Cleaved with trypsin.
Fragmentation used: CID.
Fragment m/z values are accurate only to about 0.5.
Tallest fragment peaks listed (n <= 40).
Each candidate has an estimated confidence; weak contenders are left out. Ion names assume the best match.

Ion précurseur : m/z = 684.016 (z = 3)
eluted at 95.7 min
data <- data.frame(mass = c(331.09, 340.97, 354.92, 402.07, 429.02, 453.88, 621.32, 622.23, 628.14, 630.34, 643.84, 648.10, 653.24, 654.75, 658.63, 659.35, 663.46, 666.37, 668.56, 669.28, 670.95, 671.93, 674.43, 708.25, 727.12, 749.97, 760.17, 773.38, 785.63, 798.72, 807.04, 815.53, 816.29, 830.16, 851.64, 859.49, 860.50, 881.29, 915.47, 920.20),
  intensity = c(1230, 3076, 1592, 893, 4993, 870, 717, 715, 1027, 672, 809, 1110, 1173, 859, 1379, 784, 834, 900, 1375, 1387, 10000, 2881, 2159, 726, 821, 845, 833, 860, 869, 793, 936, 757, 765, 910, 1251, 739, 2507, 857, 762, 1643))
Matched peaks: 331.09 y3 | 402.07 y4 | 760.17 b7 | 815.53 b16-H2O++ | 859.49 y9
Top hit: DSWNSGIISVMSALSVAPSK via the M+1 peak
ID confidence: 0.40
Other possibilities: none of these (prob. 0.60)
Neutral mass: 2049.026 Da (M+1 peak)